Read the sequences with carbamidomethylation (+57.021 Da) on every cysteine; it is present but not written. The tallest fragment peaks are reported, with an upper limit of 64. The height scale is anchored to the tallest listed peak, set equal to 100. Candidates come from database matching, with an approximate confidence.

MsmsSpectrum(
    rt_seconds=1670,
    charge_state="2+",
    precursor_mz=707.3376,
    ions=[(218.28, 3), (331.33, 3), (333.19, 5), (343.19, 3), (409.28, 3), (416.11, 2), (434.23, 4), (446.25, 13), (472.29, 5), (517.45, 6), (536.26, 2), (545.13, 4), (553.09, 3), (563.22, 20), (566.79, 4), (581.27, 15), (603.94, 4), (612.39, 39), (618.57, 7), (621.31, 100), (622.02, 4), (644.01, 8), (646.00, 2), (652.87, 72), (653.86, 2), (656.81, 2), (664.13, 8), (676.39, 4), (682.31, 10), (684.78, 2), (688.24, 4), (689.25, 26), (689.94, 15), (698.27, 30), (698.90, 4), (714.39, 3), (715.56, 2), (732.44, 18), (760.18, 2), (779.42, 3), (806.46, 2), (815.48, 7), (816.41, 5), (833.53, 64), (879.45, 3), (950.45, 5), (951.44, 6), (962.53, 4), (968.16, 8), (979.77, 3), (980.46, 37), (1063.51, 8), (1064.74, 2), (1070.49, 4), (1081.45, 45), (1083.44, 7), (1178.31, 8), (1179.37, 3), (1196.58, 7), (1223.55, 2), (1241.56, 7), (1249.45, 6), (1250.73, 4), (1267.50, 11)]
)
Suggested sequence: TACTFTNTADLAK
Confidence: tentative, 50%
Alternative assignments: TACTFTNTADIAK [tentative, 50%]
Matched peaks (first sequence):
  218.28 y(2)
  331.33 y(3)
  446.25 y(4)
  732.44 y(7)
  833.53 y(8)
  980.46 y(9)
  1081.45 y(10)
  1241.56 y(11)
  621.31 y(11)++
  656.81 y(12)++
  333.19 b(3)
  434.23 b(4)
  581.27 b(5)
  682.31 b(6)
  1083.44 b(10)
  1196.58 b(11)
  1267.50 b(12)
  714.39 y(7)-H2O
  815.48 y(8)-H2O
  962.53 y(9)-H2O
  1063.51 y(10)-H2O
  1223.55 y(11)-H2O
  612.39 y(11)-H2O++
  416.11 b(4)-H2O
  563.22 b(5)-H2O
  779.42 b(7)-NH3
  879.45 b(8)-H2O
  950.45 b(9)-H2O
  951.44 b(9)-NH3
  1249.45 b(12)-H2O
  698.27 p-H2O++

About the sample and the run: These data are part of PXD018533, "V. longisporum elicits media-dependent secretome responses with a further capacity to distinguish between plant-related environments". Organism(s): Verticillium longisporum. Sample conditions: strain: Vl43; material: culture supernatant (exoproteome); medium: simulated xylem medium; time: 4 days in test medium after 4 days pre-culture. The proteins underwent trypsin digestion. Setup: LTQ Orbitrap Velos, CID. Expect fragment mass errors of up to 0.5 m/z.